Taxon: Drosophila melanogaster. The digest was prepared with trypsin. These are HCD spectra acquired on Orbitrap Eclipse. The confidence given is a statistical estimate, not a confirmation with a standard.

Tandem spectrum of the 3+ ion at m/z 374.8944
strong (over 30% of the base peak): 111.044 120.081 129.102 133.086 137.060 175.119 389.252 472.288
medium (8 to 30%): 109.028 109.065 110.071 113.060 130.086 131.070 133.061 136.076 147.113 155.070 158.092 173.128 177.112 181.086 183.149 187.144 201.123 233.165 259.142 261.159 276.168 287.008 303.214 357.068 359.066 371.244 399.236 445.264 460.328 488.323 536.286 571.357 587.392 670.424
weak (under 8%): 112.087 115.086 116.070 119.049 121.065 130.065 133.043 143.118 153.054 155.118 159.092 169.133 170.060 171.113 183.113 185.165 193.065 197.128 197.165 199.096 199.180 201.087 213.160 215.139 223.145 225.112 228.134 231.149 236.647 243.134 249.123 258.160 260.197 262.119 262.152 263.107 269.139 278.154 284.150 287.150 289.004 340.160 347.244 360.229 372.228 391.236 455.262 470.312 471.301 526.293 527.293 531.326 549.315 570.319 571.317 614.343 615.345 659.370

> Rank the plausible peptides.
KFIVVM(+15.99)LTR - fairly confident

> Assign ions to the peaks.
{"175.119": "y1 +R", "536.286": "y4 +M(+15.99)LT", "276.168": "b2 +KF", "389.252": "b3 +I", "488.323": "b4 +V", "587.392": "b5 +V", "158.092": "y1-17", "472.288": "y4-64", "571.357": "y5-64", "670.424": "y6-64", "258.160": "b2-18", "259.142": "b2-17", "371.244": "b3-18", "372.228": "b3-17", "470.312": "b4-18", "471.301": "b4-17", "460.328": "a4", "360.229": "internal FIV", "112.087": "Imm-R-17", "120.081": "Imm-F"}

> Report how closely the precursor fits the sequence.
m/z calculated: 374.8950. Resulting error: -1.5 ppm.